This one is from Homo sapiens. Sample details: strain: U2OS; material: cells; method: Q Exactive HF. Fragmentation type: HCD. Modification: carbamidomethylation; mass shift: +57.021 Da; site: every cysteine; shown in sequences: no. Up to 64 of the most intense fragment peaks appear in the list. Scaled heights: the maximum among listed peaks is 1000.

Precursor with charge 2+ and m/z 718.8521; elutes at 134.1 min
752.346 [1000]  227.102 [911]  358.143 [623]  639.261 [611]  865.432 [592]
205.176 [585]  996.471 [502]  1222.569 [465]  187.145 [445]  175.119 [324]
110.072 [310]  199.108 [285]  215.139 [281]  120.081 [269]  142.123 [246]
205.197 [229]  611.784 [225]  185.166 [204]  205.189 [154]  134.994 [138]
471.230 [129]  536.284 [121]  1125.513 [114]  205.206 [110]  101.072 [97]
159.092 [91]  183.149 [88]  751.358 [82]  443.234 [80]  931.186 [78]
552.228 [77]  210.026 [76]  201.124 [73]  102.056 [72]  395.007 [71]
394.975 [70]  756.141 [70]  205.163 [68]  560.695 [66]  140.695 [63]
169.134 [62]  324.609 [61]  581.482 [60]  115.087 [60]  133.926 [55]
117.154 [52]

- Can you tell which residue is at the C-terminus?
  Arginine, symbol R.

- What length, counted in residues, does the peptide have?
  Its length is 12 residues.

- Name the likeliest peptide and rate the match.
  LTPEMILSMMDR [very strong]

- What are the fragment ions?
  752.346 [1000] [y6+]  227.102 [911] [int. PE]  358.143 [623] [int. PEM]  639.261 [611] [y5+]  865.432 [592] [y7+]
205.176 [585] [n/a]  996.471 [502] [y8+]  1222.569 [465] [y10+]  187.145 [445] [a2+]  175.119 [324] [y1+]
110.072 [310] [n/a]  199.108 [285] [int. TP]  215.139 [281] [b2+]  120.081 [269] [n/a]  142.123 [246] [n/a]
205.197 [229] [n/a]  611.784 [225] [y10++]  185.166 [204] [n/a]  205.189 [154] [n/a]  134.994 [138] [n/a]
471.230 [129] [int. PEMI]  536.284 [121] [n/a]  1125.513 [114] [y9+]  205.206 [110] [n/a]  101.072 [97] [n/a]
159.092 [91] [n/a]  183.149 [88] [n/a]  751.358 [82] [n/a]  443.234 [80] [n/a]  931.186 [78] [n/a]
552.228 [77] [y4+]  210.026 [76] [n/a]  201.124 [73] [int. LS]  102.056 [72] [imm(E)]  395.007 [71] [n/a]
394.975 [70] [n/a]  756.141 [70] [n/a]  205.163 [68] [n/a]  560.695 [66] [n/a]  140.695 [63] [n/a]
169.134 [62] [n/a]  324.609 [61] [n/a]  581.482 [60] [n/a]  115.087 [60] [n/a]  133.926 [55] [n/a]
117.154 [52] [n/a]

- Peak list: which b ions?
  b2.

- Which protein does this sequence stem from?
  Transcriptional repressor CTCF (CTCF, P49711), residues 716 to 727.

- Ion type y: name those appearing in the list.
  y1, y4, y5, y6, y7, y8, y9 and y10.

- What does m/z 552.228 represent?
  m/z 552.228, ion y4+, the last 4 residues (MMDR), charge 1+.